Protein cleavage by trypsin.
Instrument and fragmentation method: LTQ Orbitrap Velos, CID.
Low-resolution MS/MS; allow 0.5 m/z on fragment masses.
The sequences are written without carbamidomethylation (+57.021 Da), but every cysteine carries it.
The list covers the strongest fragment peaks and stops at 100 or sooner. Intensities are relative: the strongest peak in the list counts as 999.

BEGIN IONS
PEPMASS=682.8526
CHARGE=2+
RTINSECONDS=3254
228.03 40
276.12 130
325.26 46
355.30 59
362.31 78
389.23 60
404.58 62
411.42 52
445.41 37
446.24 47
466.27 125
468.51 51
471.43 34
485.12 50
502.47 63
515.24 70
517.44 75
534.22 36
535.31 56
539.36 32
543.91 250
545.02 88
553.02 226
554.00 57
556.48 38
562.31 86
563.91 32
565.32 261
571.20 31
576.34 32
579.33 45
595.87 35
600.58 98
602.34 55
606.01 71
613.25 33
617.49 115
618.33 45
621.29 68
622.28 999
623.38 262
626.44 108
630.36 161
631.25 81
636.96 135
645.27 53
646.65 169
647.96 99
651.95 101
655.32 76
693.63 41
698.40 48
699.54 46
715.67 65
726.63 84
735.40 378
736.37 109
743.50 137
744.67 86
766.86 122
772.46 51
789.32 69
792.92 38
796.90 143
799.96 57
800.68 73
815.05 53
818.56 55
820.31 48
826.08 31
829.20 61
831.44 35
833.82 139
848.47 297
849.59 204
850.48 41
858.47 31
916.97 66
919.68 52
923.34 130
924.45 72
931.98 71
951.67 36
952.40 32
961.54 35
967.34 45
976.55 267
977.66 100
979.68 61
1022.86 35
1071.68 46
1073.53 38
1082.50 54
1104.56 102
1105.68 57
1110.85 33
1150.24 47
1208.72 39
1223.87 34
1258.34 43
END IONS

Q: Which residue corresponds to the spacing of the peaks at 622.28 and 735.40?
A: The observed gap, 113.12, agrees with the residue mass of leucine or isoleucine (L/I), 113.08.

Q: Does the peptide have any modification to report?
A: Modifications to report: none.

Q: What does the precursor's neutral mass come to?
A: The value is 1363.691 Da, the product of (m/z − 1.00728) and 2.

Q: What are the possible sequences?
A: {"LFQGALLGCETR": "high"}

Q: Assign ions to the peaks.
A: 276.12 -> y2; 389.23 -> b3; 446.24 -> b4; 517.44 -> b5; 543.91 -> y10-18^2+; 553.02 -> y10^2+; 565.32 -> y4; 617.49 -> y11-18^2+; 622.28 -> y5; 623.38 -> y5 M+1; 626.44 -> y11^2+; 630.36 -> b6; 631.25 -> b6 M+1; 735.40 -> y6; 736.37 -> y6 M+1; 743.50 -> b7; 744.67 -> b7 M+1; 772.46 -> a8; 831.44 -> y7-17; 848.47 -> y7; 849.59 -> y7 M+1; 976.55 -> y9; 977.66 -> y9 M+1; 1104.56 -> y10; 1105.68 -> y10 M+1

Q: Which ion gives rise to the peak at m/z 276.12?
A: The annotation at m/z 276.12 is y2, which stands for the last 2 residues (TR), charge 1+.

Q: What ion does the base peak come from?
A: The annotation at m/z 622.28 is y5, which stands for the last 5 residues (GCETR), charge 1+.

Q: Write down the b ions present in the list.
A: b3, b4, b5, b6 and b7.